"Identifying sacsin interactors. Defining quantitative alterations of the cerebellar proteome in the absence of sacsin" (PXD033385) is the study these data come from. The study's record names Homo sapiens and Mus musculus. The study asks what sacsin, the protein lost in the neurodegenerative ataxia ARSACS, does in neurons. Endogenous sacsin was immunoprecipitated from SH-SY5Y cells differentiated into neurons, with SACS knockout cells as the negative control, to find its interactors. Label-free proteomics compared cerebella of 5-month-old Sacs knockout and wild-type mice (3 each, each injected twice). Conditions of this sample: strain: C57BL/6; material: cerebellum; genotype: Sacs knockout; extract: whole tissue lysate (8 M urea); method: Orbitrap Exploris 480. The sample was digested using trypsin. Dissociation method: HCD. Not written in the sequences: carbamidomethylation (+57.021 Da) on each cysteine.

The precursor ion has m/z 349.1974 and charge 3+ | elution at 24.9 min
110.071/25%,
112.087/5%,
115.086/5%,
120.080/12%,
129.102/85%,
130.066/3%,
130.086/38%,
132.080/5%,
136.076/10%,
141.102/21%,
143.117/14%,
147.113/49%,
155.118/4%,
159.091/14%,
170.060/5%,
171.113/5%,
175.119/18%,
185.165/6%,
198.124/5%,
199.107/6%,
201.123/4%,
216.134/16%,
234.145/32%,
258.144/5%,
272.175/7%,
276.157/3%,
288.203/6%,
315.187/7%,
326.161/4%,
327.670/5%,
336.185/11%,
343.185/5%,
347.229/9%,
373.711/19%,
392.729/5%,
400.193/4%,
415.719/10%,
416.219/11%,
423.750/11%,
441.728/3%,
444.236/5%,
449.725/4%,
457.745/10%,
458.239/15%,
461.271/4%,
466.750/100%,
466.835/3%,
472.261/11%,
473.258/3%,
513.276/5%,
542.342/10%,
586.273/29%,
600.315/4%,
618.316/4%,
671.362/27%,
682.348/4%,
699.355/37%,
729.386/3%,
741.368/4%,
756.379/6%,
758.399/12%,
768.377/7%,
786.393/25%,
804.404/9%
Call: LWRENLSK, near certain
Elemental formula: C47H76N14O13; Calculated mass: 1044.5716 Da; Share of listed intensity explained: 61%; Cleavages seen: 6 of 7; Residues the ladder does not order: R3-E4
Interpreted peaks: 112.087 Imm-R-NH3 | 129.102 y1-H2O | 130.086 y1-NH3 | 147.113 y1 | 159.091 Imm-W | 201.123 internal LS | 216.134 y2-H2O | 234.145 y2 | 272.175 a2 | 343.185 internal WR | 347.229 y3 | 373.711 y6 2+ | 400.193 internal REN | 441.728 b7-NH3 2+ | 457.745 y7-H2O 2+ | 458.239 y7-NH3 2+ | 461.271 y4 | 466.750 y7 2+ | 513.276 internal RENL | 586.273 internal WREN | 671.362 a5 | 699.355 b5 | 729.386 y6-NH3